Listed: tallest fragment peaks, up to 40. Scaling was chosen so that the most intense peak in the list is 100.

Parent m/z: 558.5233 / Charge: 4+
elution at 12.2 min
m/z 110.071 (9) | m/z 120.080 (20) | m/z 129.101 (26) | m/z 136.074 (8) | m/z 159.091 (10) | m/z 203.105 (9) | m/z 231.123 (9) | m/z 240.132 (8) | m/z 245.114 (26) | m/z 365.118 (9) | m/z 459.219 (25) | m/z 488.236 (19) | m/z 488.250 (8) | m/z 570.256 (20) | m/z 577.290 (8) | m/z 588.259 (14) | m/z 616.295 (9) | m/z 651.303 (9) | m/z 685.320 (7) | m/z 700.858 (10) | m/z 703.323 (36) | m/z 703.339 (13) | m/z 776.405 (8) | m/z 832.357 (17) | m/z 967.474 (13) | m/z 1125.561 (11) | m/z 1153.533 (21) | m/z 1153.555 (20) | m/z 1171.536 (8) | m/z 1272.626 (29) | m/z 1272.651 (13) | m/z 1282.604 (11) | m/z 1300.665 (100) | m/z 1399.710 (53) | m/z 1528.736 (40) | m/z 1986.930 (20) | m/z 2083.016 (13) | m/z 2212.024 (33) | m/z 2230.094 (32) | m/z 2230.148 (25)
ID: GSGSKHLHYWFVESQKDPE
How sure: probable, 90%
Alternative assignments: none in contention
Modifications: none | Matched intensity: 47% | Taxon: Homo sapiens | Neutral mass: 2230.064 Da | Stretches of unproven order: G1-Y9, F11-V12, K16-D17, P18-E19
Peak annotations:
- immonium H, 110.07
- immonium F, 120.08
- immonium Y, 136.07
- immonium W, 159.09
- y2, 245.11
- int. SQKD, 459.22
- y4, 488.24
- b10^2, 577.29
- y5, 616.30
- y6-18, 685.32
- y6, 703.32
- y7, 832.36
- b9, 967.47
- a10, 1125.56
- b10, 1153.56
- b11-18, 1282.60
- b12, 1399.71
- b13, 1528.74
- b17, 1986.93

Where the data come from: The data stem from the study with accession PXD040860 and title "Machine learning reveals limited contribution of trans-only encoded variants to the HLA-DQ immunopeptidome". The sample under study is from Homo sapiens. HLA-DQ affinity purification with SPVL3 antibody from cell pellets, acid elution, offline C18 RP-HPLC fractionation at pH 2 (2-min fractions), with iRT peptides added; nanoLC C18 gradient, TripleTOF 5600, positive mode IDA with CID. Recorded for this sample: run type: fraction series; strain: IHW09061; material: HLA-homozygous B lymphoblastoid cells; medium: RPMI with 15% fetal bovine serum and sodium pyruvate; extract: HLA-DQ-bound peptides (SPVL3 antibody affinity eluate); fraction: RP-HPLC fraction 22. The peptides were analyzed without enzymatic digestion. Measurements were performed with TripleTOF 5600 as the instrument.